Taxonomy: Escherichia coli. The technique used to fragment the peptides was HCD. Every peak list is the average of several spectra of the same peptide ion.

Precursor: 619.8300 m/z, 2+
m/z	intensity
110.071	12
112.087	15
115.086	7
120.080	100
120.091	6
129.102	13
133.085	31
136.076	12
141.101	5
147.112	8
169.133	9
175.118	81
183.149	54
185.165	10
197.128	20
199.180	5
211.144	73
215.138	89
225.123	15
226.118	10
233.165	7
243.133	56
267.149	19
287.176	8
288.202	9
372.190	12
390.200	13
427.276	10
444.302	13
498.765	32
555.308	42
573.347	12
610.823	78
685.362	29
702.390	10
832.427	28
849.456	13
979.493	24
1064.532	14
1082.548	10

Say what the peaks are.
* 175.118 = y1 +R
* 444.302 = y3 +IR
* 573.347 = y4 +E
* 287.176 = y4^2
* 702.390 = y5 +E
* 849.456 = y6 +F
* 498.765 = y7^2 +F
* 555.308 = y8^2 +L
* 243.133 = b2 +EL
* 390.200 = b3 +F
* 1064.532 = b8
* 427.276 = y3-17
* 685.362 = y5-17
* 832.427 = y6-17
* 979.493 = y7-17
* 225.123 = b2-18
* 372.190 = b3-18
* 215.138 = a2
* 610.823 = prec-18^2
* 112.087 = Imm-R-17
* 120.080 = Imm-F

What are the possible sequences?
ELFFEEIRR 99%

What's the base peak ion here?
At m/z 120.080 the ion is Imm-F, which denotes the immonium ion of phenylalanine.

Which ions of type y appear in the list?
y1, y3, y4, y5, y6, y7 and y8.

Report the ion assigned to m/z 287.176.
The ion observed at m/z 287.176 is y4^2. It represents the last 4 residues (EIRR), charge 2+.